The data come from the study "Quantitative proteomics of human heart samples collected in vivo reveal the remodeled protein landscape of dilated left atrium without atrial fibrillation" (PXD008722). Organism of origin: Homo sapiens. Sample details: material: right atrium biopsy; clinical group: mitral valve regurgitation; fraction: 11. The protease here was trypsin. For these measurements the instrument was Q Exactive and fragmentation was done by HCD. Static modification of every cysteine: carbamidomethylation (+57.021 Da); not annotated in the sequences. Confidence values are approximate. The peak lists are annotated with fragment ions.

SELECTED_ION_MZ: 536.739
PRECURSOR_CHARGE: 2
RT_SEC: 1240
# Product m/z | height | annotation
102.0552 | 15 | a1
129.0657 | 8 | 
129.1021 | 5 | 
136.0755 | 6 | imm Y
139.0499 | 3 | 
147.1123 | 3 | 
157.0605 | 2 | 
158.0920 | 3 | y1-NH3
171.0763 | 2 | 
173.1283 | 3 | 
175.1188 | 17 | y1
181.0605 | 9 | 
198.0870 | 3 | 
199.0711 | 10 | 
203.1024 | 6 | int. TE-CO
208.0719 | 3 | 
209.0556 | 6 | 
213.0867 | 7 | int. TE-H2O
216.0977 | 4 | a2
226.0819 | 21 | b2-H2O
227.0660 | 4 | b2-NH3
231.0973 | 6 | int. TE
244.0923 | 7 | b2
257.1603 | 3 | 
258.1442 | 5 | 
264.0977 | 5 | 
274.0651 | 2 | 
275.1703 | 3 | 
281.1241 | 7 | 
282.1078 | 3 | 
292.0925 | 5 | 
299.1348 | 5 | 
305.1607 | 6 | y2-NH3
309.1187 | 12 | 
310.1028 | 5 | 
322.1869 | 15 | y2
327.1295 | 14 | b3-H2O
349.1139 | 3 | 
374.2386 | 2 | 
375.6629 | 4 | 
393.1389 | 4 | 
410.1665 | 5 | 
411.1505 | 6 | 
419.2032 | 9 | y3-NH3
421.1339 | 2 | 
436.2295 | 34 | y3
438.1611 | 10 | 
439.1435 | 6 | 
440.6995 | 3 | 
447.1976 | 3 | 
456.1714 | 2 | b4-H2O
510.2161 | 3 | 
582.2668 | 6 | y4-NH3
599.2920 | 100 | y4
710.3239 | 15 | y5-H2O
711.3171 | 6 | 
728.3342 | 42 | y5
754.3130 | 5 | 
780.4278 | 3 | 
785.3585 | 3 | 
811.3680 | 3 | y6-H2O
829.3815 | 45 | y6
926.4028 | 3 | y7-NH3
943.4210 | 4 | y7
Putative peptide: ENTEYNFR - almost certain
Chemical formula: C46H65N13O17 | Monoisotopic mass: 1071.4621 Da | Explained intensity: 69% | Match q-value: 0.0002 | Protein match: Titin (TTN, Q8WZ42) | Observed mass: 1071.463 Da | Stretches of unproven order: none